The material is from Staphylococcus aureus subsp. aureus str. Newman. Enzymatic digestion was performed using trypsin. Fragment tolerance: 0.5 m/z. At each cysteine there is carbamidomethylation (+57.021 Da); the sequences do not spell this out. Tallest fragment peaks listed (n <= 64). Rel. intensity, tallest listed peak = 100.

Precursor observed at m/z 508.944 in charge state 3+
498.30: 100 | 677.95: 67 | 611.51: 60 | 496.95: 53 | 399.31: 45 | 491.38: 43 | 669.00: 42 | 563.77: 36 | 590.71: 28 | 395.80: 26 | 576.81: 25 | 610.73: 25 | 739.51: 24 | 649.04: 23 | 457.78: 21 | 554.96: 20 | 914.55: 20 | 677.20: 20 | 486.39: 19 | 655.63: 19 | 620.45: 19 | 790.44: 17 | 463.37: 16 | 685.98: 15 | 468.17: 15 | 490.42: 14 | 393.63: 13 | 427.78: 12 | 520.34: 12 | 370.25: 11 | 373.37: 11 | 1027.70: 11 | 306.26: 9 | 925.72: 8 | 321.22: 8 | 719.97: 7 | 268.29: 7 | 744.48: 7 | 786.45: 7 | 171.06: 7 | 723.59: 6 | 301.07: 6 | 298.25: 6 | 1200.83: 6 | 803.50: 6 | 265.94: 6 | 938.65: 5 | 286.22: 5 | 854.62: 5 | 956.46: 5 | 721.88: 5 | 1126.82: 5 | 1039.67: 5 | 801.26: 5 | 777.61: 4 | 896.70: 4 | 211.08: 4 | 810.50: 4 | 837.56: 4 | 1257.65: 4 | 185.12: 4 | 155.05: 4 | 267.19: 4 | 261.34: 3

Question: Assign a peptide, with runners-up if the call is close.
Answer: GLDSLNADQLVMLK[+8.0142] [99%]

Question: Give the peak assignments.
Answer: 155.05 -> y1 | 268.29 -> y2 | 399.31 -> y3 | 498.30 -> y4 | 611.51 -> y5 | 306.26 -> y5++ | 739.51 -> y6 | 370.25 -> y6++ | 854.62 -> y7 | 427.78 -> y7++ | 925.72 -> y8 | 463.37 -> y8++ | 1039.67 -> y9 | 520.34 -> y9++ | 576.81 -> y10++ | 677.95 -> y12++ | 171.06 -> b2 | 286.22 -> b3 | 373.37 -> b4 | 486.39 -> b5 | 786.45 -> b8 | 393.63 -> b8++ | 914.55 -> b9 | 457.78 -> b9++ | 1027.70 -> b10 | 563.77 -> b11++ | 1257.65 -> b12 | 685.98 -> b13++ | 837.56 -> y7-NH3 | 669.00 -> y12-H2O++ | 554.96 -> b11-H2O++ | 620.45 -> y11++ or b12-H2O++

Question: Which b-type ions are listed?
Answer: b2, b3, b4, b5, b8, b9, b10, b11, b12 and b13.

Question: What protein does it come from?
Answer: Fructose-bisphosphate aldolase class 1 (fda, A6QK93), residues 199 to 212.

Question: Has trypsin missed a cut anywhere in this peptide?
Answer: Missed sites: 0.

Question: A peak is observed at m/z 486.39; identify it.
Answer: Peak at m/z 486.39, assigned b5: the first 5 residues (GLDSL), charge 1+.